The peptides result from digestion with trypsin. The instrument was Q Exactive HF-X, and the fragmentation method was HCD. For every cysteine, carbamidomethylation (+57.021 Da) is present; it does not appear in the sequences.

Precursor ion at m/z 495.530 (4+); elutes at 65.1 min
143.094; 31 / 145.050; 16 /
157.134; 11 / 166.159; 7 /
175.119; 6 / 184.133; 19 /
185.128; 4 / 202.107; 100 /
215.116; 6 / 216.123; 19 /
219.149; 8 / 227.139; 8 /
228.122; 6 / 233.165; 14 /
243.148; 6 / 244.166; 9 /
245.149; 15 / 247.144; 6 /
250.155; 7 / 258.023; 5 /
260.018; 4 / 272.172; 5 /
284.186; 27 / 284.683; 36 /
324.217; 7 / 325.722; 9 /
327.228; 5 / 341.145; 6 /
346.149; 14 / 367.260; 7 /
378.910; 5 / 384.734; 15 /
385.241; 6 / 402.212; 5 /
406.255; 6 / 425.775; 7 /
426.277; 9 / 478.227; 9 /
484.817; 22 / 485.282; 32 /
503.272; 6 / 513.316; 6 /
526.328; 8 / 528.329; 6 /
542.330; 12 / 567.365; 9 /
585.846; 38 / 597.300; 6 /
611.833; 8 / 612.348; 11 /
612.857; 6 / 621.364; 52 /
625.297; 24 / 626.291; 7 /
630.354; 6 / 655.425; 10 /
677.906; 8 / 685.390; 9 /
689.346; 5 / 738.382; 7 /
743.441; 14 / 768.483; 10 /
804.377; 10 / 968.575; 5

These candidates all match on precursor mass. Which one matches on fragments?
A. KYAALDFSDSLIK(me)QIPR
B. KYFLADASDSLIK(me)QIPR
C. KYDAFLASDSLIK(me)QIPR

Choose C, KYDAFLASDSLIK(me)QIPR. Compare the matched b and y ions: 8 for A, 10 for B and 13 for C.

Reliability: 90%
Assignments: 175.119 is y1, 219.149 is y5 3+, 272.172 is y2, 478.227 is b4, 484.817 is y8 2+, 513.316 is y4, 542.330 is y9 2+, 585.846 is y10 2+, 597.300 is b11-H2O 2+, 612.857 is y11-NH3 2+, 621.364 is y11 2+, 625.297 is b5, 655.425 is y5, 677.906 is y12 2+, 738.382 is b6